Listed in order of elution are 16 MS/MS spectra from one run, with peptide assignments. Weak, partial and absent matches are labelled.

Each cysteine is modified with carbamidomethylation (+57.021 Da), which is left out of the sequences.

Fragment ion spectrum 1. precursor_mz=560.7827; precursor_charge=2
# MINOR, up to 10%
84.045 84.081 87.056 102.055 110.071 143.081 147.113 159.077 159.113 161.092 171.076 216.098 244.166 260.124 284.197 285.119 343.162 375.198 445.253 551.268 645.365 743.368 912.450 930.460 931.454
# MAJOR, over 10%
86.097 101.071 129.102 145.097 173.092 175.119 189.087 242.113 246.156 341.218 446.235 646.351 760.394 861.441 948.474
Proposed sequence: TASTNSIAQ(+0.98)AR
Conf.: near certain, 99%
Theoretical neutral mass: 1119.5520 Da
Identified fragments:
86.097	immonium L/I
87.056	immonium N
145.097	a2
159.077	int. AS
161.092	int. ST-CO
171.076	int. ST-H2O
173.092	b2
175.119	y1
189.087	int. ST
216.098	int. TN
242.113	b3-H2O
246.156	y2
260.124	b3
343.162	b4-H2O
375.198	y3
446.235	y4
646.351	y6
743.368	y7-NH3
760.394	y7
861.441	y8
930.460	y9-H2O
931.454	y9-NH3
948.474	y9

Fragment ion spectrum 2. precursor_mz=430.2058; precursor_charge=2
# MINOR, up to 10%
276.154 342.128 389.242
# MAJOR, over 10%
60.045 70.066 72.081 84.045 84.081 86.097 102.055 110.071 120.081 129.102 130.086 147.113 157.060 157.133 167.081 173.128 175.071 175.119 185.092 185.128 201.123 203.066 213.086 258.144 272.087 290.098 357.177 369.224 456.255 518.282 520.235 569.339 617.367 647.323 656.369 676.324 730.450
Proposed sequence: (+26.02)-DAEELEK
Conf.: very likely, 85%
Theoretical neutral mass: 858.3971 Da
Identified fragments:
84.045	immonium E-H2O
84.081	immonium K-NH3
86.097	immonium L/I
102.055	immonium E
129.102	y1-H2O
130.086	y1-NH3
147.113	y1
185.092	a2
213.086	b2
258.144	y2-H2O
276.154	y2
342.128	b3
389.242	y3
518.282	y4
647.323	y5

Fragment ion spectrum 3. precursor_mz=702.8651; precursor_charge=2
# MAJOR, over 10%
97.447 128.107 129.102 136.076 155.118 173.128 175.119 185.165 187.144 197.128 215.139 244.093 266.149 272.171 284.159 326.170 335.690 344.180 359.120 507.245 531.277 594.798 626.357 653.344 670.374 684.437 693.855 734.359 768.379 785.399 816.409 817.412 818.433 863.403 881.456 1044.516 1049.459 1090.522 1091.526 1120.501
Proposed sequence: LTQ(+0.98)YIDGQGRPR
Conf.: near certain, 99%
Theoretical neutral mass: 1403.7157 Da
Identified fragments:
136.076	immonium Y
175.119	y1
187.144	a2
197.128	b2-H2O
215.139	b2
272.171	y2
326.170	b3-H2O
335.690	y6++
344.180	b3
507.245	b4
531.277	y9++
653.344	y6-NH3
670.374	y6
693.855	precursor-H2O++
768.379	y7-NH3
785.399	y7
881.456	y8-NH3
1044.516	y9-NH3

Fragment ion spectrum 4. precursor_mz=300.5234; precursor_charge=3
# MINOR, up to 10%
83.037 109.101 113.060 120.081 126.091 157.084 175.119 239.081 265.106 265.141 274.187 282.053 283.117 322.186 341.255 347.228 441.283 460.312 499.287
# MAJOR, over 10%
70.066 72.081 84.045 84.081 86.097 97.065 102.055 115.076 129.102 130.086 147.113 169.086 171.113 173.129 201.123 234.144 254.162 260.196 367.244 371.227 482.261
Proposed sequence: (+42.01)-KLVEQLK
Conf.: very likely, 85%
Theoretical neutral mass: 898.5488 Da
Identified fragments:
72.081	immonium V
84.045	immonium E-H2O
84.081	immonium K-NH3
86.097	immonium L/I
102.055	immonium E
129.102	y1-H2O
130.086	y1-NH3
147.113	y1
171.113	b1
260.196	y2
371.227	y3-NH3
499.287	y4-H2O

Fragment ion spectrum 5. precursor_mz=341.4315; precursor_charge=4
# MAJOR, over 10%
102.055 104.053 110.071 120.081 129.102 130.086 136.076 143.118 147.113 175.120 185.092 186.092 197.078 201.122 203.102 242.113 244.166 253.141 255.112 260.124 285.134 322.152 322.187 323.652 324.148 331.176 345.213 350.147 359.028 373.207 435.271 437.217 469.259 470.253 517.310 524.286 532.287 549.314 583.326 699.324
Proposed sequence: TTGIVETHFT(-18.01)FK
Conf.: very likely, 85%
Theoretical neutral mass: 1361.6980 Da
Identified fragments:
102.055	immonium E
110.071	immonium H
120.081	immonium F
129.102	y1-H2O
130.086	y1-NH3
147.113	y1
185.092	b2-H2O
203.102	b2
242.113	b3-H2O
260.124	b3
285.134	int. HF
331.176	y5++
345.213	a4
373.207	b4
437.217	y7-H2O++
524.286	y4

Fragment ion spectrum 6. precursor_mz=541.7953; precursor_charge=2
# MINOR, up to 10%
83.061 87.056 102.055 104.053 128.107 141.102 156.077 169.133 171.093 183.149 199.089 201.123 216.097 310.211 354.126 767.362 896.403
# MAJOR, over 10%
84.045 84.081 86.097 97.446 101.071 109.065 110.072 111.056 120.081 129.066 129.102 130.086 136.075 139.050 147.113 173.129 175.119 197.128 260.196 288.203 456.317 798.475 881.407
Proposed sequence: (+42.01)-GGQDNIPVLK
Conf.: long shot, 35%
Identified fragments:
84.045	immonium Q-NH3
84.081	immonium K-NH3
86.097	immonium L/I
87.056	immonium N
101.071	immonium Q
129.066	a2
129.102	y1-H2O
130.086	y1-NH3
139.050	b2-H2O
147.113	y1
169.133	int. PV-CO
197.128	int. PV
260.196	y2
310.211	int. IPV
456.317	y4
798.475	y7

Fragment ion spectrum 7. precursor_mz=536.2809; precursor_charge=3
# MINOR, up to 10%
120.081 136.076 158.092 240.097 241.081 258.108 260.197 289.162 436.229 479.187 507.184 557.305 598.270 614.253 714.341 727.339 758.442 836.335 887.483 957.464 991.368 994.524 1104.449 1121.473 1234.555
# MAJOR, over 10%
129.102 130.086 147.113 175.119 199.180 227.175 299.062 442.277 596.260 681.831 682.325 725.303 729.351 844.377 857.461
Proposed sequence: LIQ(+0.98)EQHPEEELIK
Conf.: toss-up, 50%
Alternatives: LIQEQ(+0.98)HPEEELIK - toss-up, 45%
Same sequence; the site is what is uncertain.
Identified fragments, taking the likeliest candidate:
129.102	y1-H2O
130.086	y1-NH3
147.113	y1
199.180	a2
227.175	b2
240.097	int. EQ-H2O
258.108	int. EQ
260.197	y2
598.270	int. PEEEL
681.831	y11-H2O++
682.325	y11-NH3++
857.461	y7
994.524	y8
1234.555	b10

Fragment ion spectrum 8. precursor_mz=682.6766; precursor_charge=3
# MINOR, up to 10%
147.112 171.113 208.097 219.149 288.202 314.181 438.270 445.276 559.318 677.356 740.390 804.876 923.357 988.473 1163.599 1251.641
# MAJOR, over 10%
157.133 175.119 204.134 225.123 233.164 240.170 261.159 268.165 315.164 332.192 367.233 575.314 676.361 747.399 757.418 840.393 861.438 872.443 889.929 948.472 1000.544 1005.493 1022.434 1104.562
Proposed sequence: (+26.02)-LQVASDENYKDPTNLQGK
Conf.: very likely, 90%
Theoretical neutral mass: 2045.0065 Da
Identified fragments:
147.112	y1
171.113	int. VA
204.134	y2
240.170	a2
268.165	b2
314.181	y3-H2O
315.164	y3-NH3
332.192	y3
367.233	b3
438.270	b4
445.276	y4
559.318	y5
740.390	y7-NH3
757.418	y7
804.876	y14++
840.393	y15++
872.443	y8
889.929	y16++
1000.544	y9
1163.599	y10

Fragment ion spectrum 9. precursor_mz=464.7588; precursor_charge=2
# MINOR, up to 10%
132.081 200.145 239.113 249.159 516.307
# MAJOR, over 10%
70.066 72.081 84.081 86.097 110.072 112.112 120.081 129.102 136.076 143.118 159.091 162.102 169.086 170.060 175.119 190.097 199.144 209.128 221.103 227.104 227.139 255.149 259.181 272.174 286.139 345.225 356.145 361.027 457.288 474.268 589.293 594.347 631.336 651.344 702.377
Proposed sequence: (+26.02)-LSLDELGR
Conf.: very likely, 85%
Theoretical neutral mass: 927.5025 Da
Identified fragments:
86.097	immonium L/I
112.112	a1
175.119	y1
199.144	a2
209.128	b2-H2O
227.139	b2
345.225	y3
474.268	y4
589.293	y5
702.377	y6

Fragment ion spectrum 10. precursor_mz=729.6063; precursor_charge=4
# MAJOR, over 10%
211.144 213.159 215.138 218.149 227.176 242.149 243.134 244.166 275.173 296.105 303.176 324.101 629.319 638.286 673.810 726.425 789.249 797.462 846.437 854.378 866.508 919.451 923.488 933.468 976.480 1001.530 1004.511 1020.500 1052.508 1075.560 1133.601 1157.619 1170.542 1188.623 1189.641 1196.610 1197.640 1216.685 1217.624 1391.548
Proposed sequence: VVNSTCSDFNHGSALHIAASNLCLGAAK at M+1
Conf.: toss-up, 60%
Identified fragments:
218.149	y2
242.149	int. LGA
846.437	y8
933.468	y9
1004.511	y10
1075.560	y11
1188.623	y12

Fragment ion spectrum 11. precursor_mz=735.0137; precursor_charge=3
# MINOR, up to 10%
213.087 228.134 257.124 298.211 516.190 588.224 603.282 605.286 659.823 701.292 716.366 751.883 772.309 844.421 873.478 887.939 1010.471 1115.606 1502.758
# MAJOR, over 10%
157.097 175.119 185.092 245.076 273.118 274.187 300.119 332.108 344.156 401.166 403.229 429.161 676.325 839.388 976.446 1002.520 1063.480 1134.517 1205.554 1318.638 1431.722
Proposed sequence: (+26.02)-SADESGQALLAASHYASDEVR
Conf.: very likely, 90%
Theoretical neutral mass: 2202.0189 Da
Identified fragments:
157.097	a2
175.119	y1
185.092	b2
245.076	int. DE
257.124	int. GQA
273.118	int. SGQ
274.187	y2
298.211	int. ALL
300.119	b3
332.108	int. DES
344.156	int. SGQA
401.166	a4
403.229	y3
429.161	b4
516.190	b5
603.282	y11++
605.286	y5
659.823	y12++
676.325	y6
716.366	y13++
751.883	y14++
772.309	b8
839.388	y7
844.421	y16++
887.939	y17++
976.446	y8
1063.480	y9
1134.517	y10
1205.554	y11
1318.638	y12
1431.722	y13
1502.758	y14

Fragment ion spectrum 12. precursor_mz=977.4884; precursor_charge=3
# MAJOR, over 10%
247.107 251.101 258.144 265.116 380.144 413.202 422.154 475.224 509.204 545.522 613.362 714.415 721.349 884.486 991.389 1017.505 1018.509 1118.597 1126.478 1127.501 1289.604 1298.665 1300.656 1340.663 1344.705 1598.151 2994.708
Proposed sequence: YTLCSDNHGIKPPTPEQYLTPLQQK at M+2
Conf.: very likely, 90%
Theoretical neutral mass: 2927.4487 Da
Identified fragments:
247.107	b2-H2O
258.144	y2-NH3
265.116	b2
613.362	y5
714.415	y6
884.486	y15++
991.389	b8
1289.604	b11
1344.705	y11

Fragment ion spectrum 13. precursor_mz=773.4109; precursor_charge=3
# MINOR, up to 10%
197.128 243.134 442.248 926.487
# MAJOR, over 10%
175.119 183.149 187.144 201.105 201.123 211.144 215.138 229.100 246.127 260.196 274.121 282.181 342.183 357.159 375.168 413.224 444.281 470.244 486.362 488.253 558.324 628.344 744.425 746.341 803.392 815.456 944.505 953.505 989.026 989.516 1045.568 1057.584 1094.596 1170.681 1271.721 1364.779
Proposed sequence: MPLATSTDHGHN(+0.98)LQTVQLLIK
Conf.: toss-up, 40%
Alternatives: MPLATSTDHGHNLQ(+0.98)TVQLLIK - long shot, 30%; MPLATSTDHGHNLQTVQ(+0.98)LLIK - long shot, 15%
Same sequence; the site is what is uncertain.
Identified fragments, taking the likeliest candidate:
187.144	y3++
201.105	a2
229.100	b2
260.196	y2
282.181	int. PLA
342.183	b3
413.224	b4
486.362	y4
944.505	y17-H2O++
953.505	y17++
989.026	y18++
1045.568	y19++
1364.779	y12

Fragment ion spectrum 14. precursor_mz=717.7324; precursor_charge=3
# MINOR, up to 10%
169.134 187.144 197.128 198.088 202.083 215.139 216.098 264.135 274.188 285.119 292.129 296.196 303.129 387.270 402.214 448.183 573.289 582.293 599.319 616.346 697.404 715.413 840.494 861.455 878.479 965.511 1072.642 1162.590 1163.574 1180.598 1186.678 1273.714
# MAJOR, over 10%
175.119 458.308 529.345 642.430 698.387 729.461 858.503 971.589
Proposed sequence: QYKPVVYSNTIQ(+0.98)SLAAIVR
Conf.: near certain, 99%
Theoretical neutral mass: 2150.1736 Da
Identified fragments:
169.134	int. PV-CO
175.119	y1
187.144	int. TI-CO
197.128	int. PV
198.088	int. NT-H2O
202.083	int. SN
215.139	int. TI
216.098	int. NT
264.135	a2
274.188	y2
285.119	int. SNT-H2O
292.129	b2
296.196	int. PVV
303.129	int. SNT
387.270	y3
402.214	b3-H2O
458.308	y4
529.345	y5
582.293	b10-NH3++
599.319	b5-NH3
616.346	b5
642.430	y6
697.404	b6-H2O
698.387	b6-NH3
715.413	b6
729.461	y7
840.494	y8-H2O
858.503	y8
861.455	b7-NH3
878.479	b7
965.511	b8
971.589	y9
1072.642	y10
1162.590	b10-H2O
1163.574	b10-NH3
1180.598	b10
1186.678	y11
1273.714	y12

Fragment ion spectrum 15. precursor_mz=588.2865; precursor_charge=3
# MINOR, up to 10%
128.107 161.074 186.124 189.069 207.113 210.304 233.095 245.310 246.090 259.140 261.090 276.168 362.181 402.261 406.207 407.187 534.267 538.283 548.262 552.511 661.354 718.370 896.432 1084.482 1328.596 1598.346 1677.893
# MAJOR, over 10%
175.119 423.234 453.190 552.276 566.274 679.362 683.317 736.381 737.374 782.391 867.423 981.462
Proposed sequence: (+42.01)-LCHLLGMNVMEFTR
Conf.: very likely, 90%
Theoretical neutral mass: 1761.8365 Da
Identified fragments:
128.107	a1
161.074	int. GM-CO
175.119	y1
189.069	int. GM
233.095	int. ME-CO
246.090	int. MN
259.140	y2-NH3
261.090	int. ME
276.168	y2
406.207	y3-NH3
423.234	y3
453.190	b3
534.267	y4-H2O
538.283	a4
548.262	b4-H2O
552.276	y4
566.274	b4
661.354	b5-H2O
679.362	b5
683.317	y5
718.370	b6-H2O
736.381	b6
782.391	y6
867.423	b7
896.432	y7
981.462	b8
1084.482	y9

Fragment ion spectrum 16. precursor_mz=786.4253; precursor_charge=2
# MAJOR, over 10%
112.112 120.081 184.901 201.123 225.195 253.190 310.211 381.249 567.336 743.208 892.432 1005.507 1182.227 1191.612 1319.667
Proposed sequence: (+26.02)-ILGAWLAEETSSLR
Conf.: toss-up, 40%
Identified fragments:
112.112	a1
201.123	int. SL
225.195	a2
253.190	b2
310.211	b3
381.249	b4
567.336	b5
892.432	y8
1005.507	y9
1191.612	y10
1319.667	y12

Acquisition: The sample under study is from Mus musculus. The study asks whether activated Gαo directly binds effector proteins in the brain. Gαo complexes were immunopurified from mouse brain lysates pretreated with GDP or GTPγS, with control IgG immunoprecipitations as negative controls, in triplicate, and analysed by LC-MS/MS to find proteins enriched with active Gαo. Whole brain lysate pretreated with GDP or GTPγS; anti-Gαo or control IgG crosslinked-bead IP; short SDS-PAGE gel plug, in-gel trypsin digestion; nanoACQUITY UPLC C18, Q Exactive Plus DDA HCD. Experimental condition: material: whole brain lysate immunoprecipitate; treatment: anti-Gαo IP, GDP; dose: 100 µM nucleotide; extract: gel plug in-gel tryptic digest. The peptides result from digestion with trypsin. Which instrument and fragmentation? Q Exactive Plus and HCD.